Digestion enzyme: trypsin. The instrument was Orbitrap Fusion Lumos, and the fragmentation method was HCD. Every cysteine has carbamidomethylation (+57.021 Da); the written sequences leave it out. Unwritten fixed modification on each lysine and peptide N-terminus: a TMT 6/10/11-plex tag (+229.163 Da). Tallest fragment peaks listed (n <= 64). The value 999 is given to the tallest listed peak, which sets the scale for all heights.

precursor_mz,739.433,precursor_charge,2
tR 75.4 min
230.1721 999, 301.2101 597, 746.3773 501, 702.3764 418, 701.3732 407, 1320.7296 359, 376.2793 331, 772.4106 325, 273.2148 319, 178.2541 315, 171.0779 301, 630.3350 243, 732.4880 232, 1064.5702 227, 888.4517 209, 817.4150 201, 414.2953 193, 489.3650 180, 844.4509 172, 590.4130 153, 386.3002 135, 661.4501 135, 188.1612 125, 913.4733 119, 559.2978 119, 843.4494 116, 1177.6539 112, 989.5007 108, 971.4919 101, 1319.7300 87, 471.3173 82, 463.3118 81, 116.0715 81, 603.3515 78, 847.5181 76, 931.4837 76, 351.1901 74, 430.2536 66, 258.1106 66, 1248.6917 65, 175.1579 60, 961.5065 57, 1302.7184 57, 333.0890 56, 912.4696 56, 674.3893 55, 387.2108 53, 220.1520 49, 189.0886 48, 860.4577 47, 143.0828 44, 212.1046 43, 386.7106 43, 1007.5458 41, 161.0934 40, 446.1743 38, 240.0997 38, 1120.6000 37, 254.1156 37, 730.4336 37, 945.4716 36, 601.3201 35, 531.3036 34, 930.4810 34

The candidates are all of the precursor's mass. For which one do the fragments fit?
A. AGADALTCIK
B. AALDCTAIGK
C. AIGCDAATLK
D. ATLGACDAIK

Answer: C

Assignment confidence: 0.99
Interpreted peaks: 230.1721 = tag ion; 301.2101 = b_1; 746.3773 = b_5; 376.2793 = y_1; 273.2148 = a_1; 732.4880 = y_5; 1064.5702 = y_8; 888.4517 = b_7; 817.4150 = b_6; 414.2953 = b_2; 489.3650 = y_2; 590.4130 = y_3; 386.3002 = a_2; 661.4501 = y_4; 1177.6539 = y_9; 989.5007 = b_8; 971.4919 = b_8-H2O; 471.3173 = b_3; 847.5181 = y_6; 258.1106 = int. DAA; 961.5065 = a_8; 333.0890 = int. GCD; 860.4577 = a_7; 143.0828 = int. AA; 1007.5458 = y_7; 446.1743 = int. IGCD; 730.4336 = prec-H2O 2+